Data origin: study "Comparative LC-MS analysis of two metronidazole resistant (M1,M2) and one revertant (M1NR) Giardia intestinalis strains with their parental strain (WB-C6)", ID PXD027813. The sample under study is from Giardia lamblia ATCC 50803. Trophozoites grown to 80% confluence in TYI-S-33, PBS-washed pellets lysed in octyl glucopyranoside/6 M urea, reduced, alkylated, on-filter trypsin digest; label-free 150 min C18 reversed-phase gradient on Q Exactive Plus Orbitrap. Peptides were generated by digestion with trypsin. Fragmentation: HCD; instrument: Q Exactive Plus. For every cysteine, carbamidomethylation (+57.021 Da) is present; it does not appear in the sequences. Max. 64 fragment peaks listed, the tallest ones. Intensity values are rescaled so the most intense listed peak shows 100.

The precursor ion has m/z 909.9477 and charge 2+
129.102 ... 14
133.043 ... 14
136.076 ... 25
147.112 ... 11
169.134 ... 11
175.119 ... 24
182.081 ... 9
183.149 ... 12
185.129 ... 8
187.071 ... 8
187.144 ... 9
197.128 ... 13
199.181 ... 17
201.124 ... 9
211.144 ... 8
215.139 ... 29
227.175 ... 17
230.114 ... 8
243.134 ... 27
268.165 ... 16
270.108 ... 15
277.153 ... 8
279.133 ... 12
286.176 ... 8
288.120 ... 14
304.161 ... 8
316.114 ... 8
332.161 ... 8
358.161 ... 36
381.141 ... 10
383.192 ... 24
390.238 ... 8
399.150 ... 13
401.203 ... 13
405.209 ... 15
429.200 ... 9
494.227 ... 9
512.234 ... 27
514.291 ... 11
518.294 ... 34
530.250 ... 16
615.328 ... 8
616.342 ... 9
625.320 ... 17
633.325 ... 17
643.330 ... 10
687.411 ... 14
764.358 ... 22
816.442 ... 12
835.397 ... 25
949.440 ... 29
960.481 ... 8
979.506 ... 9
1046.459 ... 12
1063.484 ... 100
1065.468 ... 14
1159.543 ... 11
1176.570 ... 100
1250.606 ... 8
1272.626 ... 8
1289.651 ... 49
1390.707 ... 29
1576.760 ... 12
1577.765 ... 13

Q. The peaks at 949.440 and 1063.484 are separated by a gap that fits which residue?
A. The residue mass of asparagine (N) is 114.043, which matches the gap of 114.044.

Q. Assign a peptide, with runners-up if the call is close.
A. LEDATLLNNAMDLTER - firm, 99%

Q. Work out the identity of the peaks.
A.
1063.484	y9
1176.570	y10
1289.651	y11
358.161	b3
518.294	y4
1390.707	y12
949.440	y8
215.139	a2
243.134	b2
512.234	b5-H2O
835.397	y7
175.119	y1
764.358	y6
199.181	int. LL-CO
633.325	y5
227.175	int. LL
625.320	b6-H2O
268.165	int. ATL-H2O
530.250	b5
405.209	y3
270.108	int. DAT-H2O
288.120	int. DAT
401.203	a4
1577.765	y14 iso1
1046.459	y9-NH3
1576.760	y14
1159.543	y10-NH3
643.330	b6
429.200	b4
316.114	int. EDA
1272.626	y11-NH3
286.176	int. ATL
304.161	y2
187.071	int. DA

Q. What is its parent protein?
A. Dynein intermediate chain (GL50803_006939, A8BT37, Giardia intestinalis), residues 118 to 133.

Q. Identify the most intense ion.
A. m/z 1063.484 is labelled y9, which refers to the last 9 residues (NNAMDLTER), charge 1+.

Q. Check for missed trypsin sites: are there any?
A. Missed cleavages: none.